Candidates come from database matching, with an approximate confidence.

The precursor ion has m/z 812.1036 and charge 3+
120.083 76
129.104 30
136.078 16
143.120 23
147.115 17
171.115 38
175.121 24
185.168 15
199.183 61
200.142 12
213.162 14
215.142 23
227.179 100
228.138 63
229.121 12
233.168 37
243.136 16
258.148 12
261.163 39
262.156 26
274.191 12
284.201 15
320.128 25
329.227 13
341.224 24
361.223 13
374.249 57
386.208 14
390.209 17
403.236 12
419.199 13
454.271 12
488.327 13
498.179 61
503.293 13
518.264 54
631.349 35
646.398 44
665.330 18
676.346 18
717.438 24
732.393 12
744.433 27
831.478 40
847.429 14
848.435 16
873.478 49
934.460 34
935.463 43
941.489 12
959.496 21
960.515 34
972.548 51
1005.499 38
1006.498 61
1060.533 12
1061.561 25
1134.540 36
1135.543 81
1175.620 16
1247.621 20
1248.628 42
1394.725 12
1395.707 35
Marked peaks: y1 at 175.121; y2 at 274.191; y4 at 488.327; y6 at 646.398; y7 at 717.438; y8 at 831.478; y9 at 960.515; y10 at 1061.561; y11 at 1175.620; b2 at 171.115; b3 at 284.201; b5-H2O at 454.271; a2 at 143.120; F immonium at 120.083
Proposed peptides:
1. AVITSLENLGNFNTENAGTTIVR: 99%
Precursor mass error: +16.0 ppm; Share of listed intensity explained: 21%; Bonds covered: 11 of 22; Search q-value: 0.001; Order not shown by the fragments: A1-V2, T4-F12, G18-T19, T20-I21
Probably mixed in: ILFLEASDEELVSR, charge 2, m/z 810.94; its peaks: b2 at 227.179; y2 at 262.156; y3 at 361.223; b3 at 374.249; y7 at 847.429; y8 at 934.460; y9 at 1005.499; y10 at 1134.540; y11 at 1247.621

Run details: Experimental condition: material: bacterial cells; medium: meat simulation medium; time: exponential growth phase. For digestion, trypsin was used. Instrument used: Q Exactive HF-X. Fragmentation used: HCD.